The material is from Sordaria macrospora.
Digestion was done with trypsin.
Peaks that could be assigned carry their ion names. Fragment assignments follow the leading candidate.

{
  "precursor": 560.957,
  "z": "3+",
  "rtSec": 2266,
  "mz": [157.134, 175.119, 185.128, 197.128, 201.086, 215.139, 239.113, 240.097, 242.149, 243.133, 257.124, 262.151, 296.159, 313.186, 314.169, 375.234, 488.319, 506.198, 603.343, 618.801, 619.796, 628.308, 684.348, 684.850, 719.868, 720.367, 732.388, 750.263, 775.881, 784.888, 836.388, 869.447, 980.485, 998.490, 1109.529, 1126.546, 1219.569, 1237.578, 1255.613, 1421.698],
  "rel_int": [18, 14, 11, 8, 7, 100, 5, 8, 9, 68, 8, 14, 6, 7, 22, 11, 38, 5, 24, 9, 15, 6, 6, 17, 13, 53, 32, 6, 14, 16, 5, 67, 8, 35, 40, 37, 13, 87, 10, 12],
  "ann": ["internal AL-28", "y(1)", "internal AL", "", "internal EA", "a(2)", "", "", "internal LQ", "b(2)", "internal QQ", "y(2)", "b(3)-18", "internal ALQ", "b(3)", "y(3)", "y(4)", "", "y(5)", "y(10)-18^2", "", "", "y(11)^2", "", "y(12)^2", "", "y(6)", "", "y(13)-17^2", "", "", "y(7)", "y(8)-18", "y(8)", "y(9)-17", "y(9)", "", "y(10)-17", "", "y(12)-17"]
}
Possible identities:
1) LEALQQEHEDLLSR	confident, 99%
Modifications: none; Theoretical neutral mass: 1679.8479 Da; Intensity explained: 81%; Bond coverage: 11 of 13; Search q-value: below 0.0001; Observed mass: 1679.849 Da; Order not shown by the fragments: L1-E2, L4-Q5